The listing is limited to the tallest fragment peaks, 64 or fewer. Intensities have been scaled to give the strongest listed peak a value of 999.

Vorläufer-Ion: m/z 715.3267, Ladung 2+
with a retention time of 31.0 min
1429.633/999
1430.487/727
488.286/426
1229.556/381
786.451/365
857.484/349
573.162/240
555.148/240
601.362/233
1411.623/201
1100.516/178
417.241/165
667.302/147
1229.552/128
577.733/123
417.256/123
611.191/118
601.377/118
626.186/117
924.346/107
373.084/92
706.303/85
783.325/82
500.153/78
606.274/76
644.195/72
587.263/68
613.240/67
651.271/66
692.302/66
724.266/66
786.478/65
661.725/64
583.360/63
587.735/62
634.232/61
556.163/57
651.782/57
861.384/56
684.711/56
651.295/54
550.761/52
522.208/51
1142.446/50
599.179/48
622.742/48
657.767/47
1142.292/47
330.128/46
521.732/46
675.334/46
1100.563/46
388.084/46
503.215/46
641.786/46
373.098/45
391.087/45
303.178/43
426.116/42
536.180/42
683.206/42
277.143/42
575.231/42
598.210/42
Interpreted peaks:
| m/z | ion |
|---|---|
| 1429.633 | precursor |
| 488.286 | y4 |
| 1229.556 | y10 |
| 786.451 | y7 |
| 857.484 | y8 |
| 573.162 | b4 |
| 555.148 | b4-18 |
| 601.362 | y5 |
| 1100.516 | y9 |
| 417.241 | y3 |
| 626.186 | b5-18 |
| 924.346 | b8-18 |
| 706.303 | precursor-18(2+) |
| 500.153 | internal-Y(ph)AGQ |
| 606.274 | y10-18(2+) |
| 644.195 | b5 |
| 583.360 | y5-18 |
| 550.761 | y9(2+) |
| 1142.446 | b10 |
| 330.128 | b3 |
| 641.786 | y11-18(2+) |
| 683.206 | b6-18 |
Best hit: EAEY(ph)AGQLAELR (prob. 0.99)
Mods: phosphorylation on Y4
Formula: C58H93N16O24P
Theoretical neutral mass: 1428.6286 Da
Intensity explained: 55%
Backbone bonds with an ion: 8 of 11
Protein match: Ski-like protein (SKIL, P12757)
Species: Homo sapiens
Neutral mass: 1428.639 Da
Stretches of unproven order: E1-A2, G6-Q7, L11-R12

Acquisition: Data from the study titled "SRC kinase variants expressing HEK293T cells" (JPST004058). Taxon: Homo sapiens. Conditions of this sample: strain: HEK293T; material: cell lysate; extract: TiO2 phosphopeptide enrichment. Digest: trypsin.